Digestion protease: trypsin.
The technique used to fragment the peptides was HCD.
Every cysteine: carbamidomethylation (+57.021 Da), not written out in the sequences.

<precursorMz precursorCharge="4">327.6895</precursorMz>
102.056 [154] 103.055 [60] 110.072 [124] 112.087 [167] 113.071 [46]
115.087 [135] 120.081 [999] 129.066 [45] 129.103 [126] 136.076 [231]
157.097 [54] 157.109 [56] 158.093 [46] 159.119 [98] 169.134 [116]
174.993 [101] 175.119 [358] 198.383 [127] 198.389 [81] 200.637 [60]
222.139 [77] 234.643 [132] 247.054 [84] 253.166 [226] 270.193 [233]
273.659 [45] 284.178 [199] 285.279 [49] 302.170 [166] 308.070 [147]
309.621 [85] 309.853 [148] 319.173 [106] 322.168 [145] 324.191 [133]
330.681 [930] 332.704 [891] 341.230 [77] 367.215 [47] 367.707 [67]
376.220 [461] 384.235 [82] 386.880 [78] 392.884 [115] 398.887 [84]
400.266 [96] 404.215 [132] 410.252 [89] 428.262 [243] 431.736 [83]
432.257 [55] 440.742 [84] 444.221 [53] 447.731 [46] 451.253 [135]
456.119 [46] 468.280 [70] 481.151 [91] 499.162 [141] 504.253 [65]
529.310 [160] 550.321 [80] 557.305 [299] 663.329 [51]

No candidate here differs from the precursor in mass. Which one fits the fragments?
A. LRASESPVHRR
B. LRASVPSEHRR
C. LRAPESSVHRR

A; LRASESPVHRR. How many b and y ions does each candidate match? 13 for A, 8 for B and 7 for C.

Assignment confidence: firm, 99%
Fragment assignments: 102.056 -> E immonium, 110.072 -> H immonium, 112.087 -> R-NH3 immonium, 157.109 -> y1-H2O, 158.093 -> y1-NH3, 175.119 -> y1, 222.139 -> y5³⁺, 234.643 -> y3²⁺, 253.166 -> b2-NH3, 270.193 -> b2, 284.178 -> y4²⁺, 324.191 -> y5-NH3²⁺, 332.704 -> y5²⁺, 341.230 -> b3, 367.215 -> y6-H2O²⁺, 367.707 -> y6-NH3²⁺, 376.220 -> y6²⁺, 398.887 -> y10³⁺, 400.266 -> a4, 410.252 -> b4-H2O, 428.262 -> b4, 431.736 -> y7-H2O²⁺, 440.742 -> y7²⁺, 444.221 -> int(RASE), 451.253 -> y3-NH3, 468.280 -> y3, 529.310 -> a5, 550.321 -> y4-NH3, 557.305 -> b5